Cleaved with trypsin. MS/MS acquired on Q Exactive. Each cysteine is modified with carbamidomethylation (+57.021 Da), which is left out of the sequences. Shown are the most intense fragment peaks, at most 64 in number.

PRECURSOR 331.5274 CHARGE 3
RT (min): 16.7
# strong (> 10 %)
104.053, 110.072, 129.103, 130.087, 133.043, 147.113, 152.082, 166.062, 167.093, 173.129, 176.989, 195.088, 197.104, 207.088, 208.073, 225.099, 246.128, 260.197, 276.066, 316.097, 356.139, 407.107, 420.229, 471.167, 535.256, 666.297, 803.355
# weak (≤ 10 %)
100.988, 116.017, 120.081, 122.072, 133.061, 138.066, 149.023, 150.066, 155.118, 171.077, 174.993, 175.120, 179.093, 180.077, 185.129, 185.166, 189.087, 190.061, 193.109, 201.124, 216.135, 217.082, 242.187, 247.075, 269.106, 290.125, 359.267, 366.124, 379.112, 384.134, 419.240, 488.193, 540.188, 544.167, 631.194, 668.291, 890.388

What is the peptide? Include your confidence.
SKTDTTVLK (prob. 0.95)

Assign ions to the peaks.
  147.113 y(1)
  260.197 y(2)
  359.267 y(3)
  216.135 b(2)
  129.103 y(1)-H2O
  130.087 y(1)-NH3
  242.187 y(2)-H2O
Probably co-isolated: TSHMDCIK/3 at m/z 331.15, with b(2) 189.087, y(3) 420.229, y(4) 535.256, y(5) 666.297, y(6) 803.355, y(7) 890.388